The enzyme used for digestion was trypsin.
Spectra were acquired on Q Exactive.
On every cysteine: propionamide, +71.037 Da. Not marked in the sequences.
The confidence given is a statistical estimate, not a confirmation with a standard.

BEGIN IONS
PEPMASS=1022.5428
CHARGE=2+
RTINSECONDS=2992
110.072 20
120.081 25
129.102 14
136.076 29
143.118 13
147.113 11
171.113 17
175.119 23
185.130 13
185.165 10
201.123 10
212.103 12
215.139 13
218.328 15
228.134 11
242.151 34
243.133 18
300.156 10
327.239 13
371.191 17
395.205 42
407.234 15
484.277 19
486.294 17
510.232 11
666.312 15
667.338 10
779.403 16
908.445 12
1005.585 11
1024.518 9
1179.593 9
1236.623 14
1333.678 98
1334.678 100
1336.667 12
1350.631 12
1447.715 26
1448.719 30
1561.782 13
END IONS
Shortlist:
* LAGLELNPGGTLELGVDYGR, 99%
Theoretical neutral mass: 2043.0637 Da
Error: +3.6 ppm
Cleavages seen: 13 of 19
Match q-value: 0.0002
Residues the ladder does not order: L1-A2, L4-E5, G10-L12, G15-V16, Y18-G19
Assigned peaks: 136.076: Y immonium, 143.118: GL-CO internal, 171.113: GL internal, 175.119: y1, 185.130: b2, 212.103: NP internal, 215.139: TL internal, 228.134: LN internal, 242.151: b3, 243.133: LE internal, 300.156: GLE internal, 371.191: AGLE internal, 395.205: y3, 484.277: b5, 510.232: y4, 666.312: y6, 667.338: y13 2+, 779.403: y7, 908.445: y8, 1179.593: y11, 1236.623: y12, 1333.678: y13, 1334.678: y13 iso1, 1447.715: y14, 1448.719: y14 iso1